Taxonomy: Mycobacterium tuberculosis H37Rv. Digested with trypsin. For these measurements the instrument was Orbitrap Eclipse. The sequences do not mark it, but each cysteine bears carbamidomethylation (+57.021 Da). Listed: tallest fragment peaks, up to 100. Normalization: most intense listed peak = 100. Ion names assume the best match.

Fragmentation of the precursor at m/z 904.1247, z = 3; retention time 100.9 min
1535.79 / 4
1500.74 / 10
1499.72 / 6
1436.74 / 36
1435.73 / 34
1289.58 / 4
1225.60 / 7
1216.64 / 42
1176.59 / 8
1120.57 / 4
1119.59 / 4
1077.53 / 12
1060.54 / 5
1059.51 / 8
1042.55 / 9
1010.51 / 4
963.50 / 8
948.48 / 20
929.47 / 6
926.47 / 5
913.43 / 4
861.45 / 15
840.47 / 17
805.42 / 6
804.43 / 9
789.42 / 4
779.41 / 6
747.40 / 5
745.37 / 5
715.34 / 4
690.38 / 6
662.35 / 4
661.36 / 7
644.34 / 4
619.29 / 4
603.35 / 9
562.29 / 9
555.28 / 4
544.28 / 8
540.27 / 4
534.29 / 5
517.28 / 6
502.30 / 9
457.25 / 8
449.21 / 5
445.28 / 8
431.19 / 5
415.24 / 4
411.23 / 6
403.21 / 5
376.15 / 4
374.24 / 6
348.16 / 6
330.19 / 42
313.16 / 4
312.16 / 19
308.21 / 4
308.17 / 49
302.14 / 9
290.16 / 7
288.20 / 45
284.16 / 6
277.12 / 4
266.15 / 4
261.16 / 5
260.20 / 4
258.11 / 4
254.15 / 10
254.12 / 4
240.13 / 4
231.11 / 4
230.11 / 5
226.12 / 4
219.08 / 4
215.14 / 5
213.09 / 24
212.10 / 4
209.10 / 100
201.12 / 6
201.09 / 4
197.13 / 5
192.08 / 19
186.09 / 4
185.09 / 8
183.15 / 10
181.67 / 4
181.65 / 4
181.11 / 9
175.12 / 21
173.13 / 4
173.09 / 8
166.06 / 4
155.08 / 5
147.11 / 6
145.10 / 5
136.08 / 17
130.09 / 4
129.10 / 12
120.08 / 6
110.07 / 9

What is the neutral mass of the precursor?
2709.352 Da, where the mass equals 3 times (m/z − 1.00728).

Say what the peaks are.
120.08 = imm F, 129.10 = y1-H2O, 130.09 = y1-NH3, 136.08 = imm Y, 145.10 = a2, 147.11 = y1, 155.08 = b2-H2O, 173.09 = b2, 212.10 = internal GTA-H2O, 230.11 = internal GTA, 260.20 = y2, 302.14 = b3, 312.16 = internal PDV, 348.16 = internal AEF, 374.24 = y3, 376.15 = internal YPD, 411.23 = internal PDVV, 431.19 = b4-H2O, 445.28 = y4, 449.21 = b4, 534.29 = a5, 540.27 = internal PDVVE, 544.28 = b5-H2O, 562.29 = b5, 603.35 = y6, 661.36 = b6, 690.38 = y7, 747.40 = y8, 789.42 = b7, 804.43 = y9, 861.45 = y10, 929.47 = b9-H2O, 948.48 = y11, 1042.55 = b10-H2O, 1059.51 = y12-H2O, 1077.53 = y12, 1176.59 = y13, 1435.73 = b13, 1436.74 = b13 M+1

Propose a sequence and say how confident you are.
* TAEFLVQGTLYPDVVESGGGSGTANIK (prob. 99%)

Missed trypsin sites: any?
Zero missed sites.

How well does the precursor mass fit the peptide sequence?
The deviation from the calculated m/z of 904.1239 is +0.9 ppm.